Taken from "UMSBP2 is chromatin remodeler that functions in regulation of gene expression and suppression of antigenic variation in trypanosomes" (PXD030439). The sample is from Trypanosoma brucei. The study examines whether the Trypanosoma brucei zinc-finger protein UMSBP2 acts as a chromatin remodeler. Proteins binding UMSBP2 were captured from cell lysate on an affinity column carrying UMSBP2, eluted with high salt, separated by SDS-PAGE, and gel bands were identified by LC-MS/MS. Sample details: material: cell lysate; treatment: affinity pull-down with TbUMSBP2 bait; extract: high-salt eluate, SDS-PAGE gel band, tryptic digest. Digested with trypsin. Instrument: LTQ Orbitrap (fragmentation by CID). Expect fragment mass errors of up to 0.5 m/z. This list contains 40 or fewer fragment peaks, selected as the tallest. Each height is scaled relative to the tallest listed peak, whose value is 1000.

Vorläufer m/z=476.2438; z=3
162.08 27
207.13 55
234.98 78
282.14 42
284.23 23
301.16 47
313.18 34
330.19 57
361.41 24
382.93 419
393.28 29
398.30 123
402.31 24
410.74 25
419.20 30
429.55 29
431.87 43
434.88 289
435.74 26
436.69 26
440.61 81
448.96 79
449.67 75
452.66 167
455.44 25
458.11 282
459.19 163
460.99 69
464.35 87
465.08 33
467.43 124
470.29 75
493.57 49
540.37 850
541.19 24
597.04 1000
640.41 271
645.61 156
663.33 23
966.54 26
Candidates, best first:
* FSIISDYHAFAR, 0.99
PTMs: none
Chemical formula: C67H95N17O18
Precursor mass error: +3.8 ppm
Share of listed intensity explained: 64%
Cleavages seen: 9 of 11
Species: Trypanosoma brucei
Order taken from the database: F10-R12
Annotation: 207.13 (a2) | 234.98 (b2) | 301.16 (y5++) | 330.19 (b3-H2O) | 382.93 (y6++) | 393.28 (y3) | 398.30 (y10+++) | 440.61 (y7++) | 460.99 (b4) | 464.35 (y4) | 470.29 (precursor-H2O+++) | 540.37 (y9++) | 597.04 (y10++) | 640.41 (y11++) | 663.33 (b6) | 966.54 (y8)